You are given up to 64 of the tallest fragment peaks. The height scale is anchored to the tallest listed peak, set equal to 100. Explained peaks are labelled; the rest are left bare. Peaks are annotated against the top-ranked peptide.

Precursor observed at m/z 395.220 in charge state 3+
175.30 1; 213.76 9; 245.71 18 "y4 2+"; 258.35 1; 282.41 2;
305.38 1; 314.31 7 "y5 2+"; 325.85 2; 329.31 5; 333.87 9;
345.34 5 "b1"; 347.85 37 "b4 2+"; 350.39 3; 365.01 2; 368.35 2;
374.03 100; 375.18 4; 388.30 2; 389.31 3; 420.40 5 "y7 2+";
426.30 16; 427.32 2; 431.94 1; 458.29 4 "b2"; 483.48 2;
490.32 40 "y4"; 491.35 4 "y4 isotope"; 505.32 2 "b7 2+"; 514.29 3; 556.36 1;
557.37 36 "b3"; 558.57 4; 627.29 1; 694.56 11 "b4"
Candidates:
* [+229.1629]-DIVHPAM[+15.9949]R (99%)
Modified residues: a TMT 6/10/11-plex tag on the N-terminus and oxidation on M7 | Calculated mass: 1182.6382 Da | Matched intensity: 49% | Bond coverage: 5 of 7 | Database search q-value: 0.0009 | Species: Paratrimastix pyriformis

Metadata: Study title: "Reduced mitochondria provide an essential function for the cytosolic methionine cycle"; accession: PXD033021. Organism of origin: Paratrimastix pyriformis. The sample: material: cells; tmt channels: differential centrifugation subcellular fractions (LOPIT). Proteins were subjected to digestion with trypsin. Precursors were fragmented using CID; instrument: Orbitrap Fusion. The fragment scans are low resolution (about ±0.5 m/z).